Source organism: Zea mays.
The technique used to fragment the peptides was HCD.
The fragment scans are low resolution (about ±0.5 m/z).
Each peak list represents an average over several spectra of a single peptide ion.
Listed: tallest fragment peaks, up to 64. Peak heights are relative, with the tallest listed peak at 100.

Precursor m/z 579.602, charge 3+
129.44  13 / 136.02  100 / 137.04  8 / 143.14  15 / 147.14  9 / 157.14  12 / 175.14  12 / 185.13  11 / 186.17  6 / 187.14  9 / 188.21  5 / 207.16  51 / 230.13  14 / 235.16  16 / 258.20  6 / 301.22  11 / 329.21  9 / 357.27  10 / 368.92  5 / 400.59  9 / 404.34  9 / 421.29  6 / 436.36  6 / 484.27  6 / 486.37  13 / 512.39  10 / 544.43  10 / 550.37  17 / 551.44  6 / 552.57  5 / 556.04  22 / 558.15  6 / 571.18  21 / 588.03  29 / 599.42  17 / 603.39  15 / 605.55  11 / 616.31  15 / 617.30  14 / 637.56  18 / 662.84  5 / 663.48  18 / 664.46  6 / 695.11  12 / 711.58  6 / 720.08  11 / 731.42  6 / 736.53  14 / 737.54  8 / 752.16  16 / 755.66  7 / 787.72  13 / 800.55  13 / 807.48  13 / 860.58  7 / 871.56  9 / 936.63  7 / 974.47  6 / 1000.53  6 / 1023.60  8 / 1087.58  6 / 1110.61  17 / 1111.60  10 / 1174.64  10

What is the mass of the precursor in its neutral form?
1735.784 Da. Working: subtract the proton mass 1.00728 from the m/z, then multiply by 3.

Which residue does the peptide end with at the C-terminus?
Arginine [R].

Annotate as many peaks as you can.
y1 +R (175.14), y3 +VM(+15.99) (421.29), y4 +E (550.37), y5 +I (663.48), y6 +H (800.55), y7 +A (871.56), y8 +E (1000.53), y9 +S (1087.58), y9²⁺ (544.43), y10 +S (1174.64), y10²⁺ (588.03), y11²⁺ +V (637.56), y12²⁺ +D (695.11), y13²⁺ +N (752.16), y14²⁺ +A (787.72), b2 +YA (235.16), y1-H2O (157.14), y3-NH3 (404.34), a2 (207.16), imm(Y) (136.02), y4 13C (551.44), y5 13C (664.46)

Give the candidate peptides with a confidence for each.
1. YANDVSSEAHIEVM(+15.99)R, 0.99

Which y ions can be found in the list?
y1, y3, y4, y5, y6, y7, y8, y9, y10, y11, y12, y13 and y14.

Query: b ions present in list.
b2.

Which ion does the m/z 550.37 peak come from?
You are looking at y4 at m/z 550.37, which corresponds to the last 4 residues (EVMR), charge 1+.

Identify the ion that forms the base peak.
The signal at m/z 136.02 is annotated imm(Y): the immonium ion of tyrosine.